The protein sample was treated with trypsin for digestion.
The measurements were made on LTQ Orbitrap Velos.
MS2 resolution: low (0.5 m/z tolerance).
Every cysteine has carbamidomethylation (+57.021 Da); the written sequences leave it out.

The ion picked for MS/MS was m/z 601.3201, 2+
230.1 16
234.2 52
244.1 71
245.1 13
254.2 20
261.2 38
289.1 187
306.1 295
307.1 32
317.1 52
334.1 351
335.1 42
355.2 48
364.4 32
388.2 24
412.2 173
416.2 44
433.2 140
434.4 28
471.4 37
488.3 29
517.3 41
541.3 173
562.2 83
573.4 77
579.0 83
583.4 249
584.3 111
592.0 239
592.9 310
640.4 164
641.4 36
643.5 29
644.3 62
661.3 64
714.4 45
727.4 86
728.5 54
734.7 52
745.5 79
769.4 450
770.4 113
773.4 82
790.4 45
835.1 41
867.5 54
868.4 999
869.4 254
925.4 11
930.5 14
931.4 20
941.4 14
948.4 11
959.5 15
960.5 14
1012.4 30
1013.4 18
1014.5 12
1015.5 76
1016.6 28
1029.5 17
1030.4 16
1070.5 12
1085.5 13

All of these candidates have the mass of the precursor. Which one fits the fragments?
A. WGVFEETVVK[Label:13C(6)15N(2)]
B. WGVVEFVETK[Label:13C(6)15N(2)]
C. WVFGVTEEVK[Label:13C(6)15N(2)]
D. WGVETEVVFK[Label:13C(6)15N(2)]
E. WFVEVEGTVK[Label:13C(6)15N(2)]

E.

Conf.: 0.99
Interpreted peaks:
y8: 868.4
y7: 769.4
b2: 334.1
a2: 306.1
y8 13C: 869.4
y5: 541.3
y4: 412.2
y6: 640.4
b3: 433.2
y7 13C: 770.4
b4: 562.2
b6-NH3: 773.4
y9: 1015.5
b5: 661.3
b5-NH3: 644.3
b2-NH3: 317.1
y3: 355.2
b6: 790.4
y6 13C: 641.4
y9 13C: 1016.6
b3 13C: 434.4
y2: 254.2
b9-H2O: 1029.5
b8: 948.4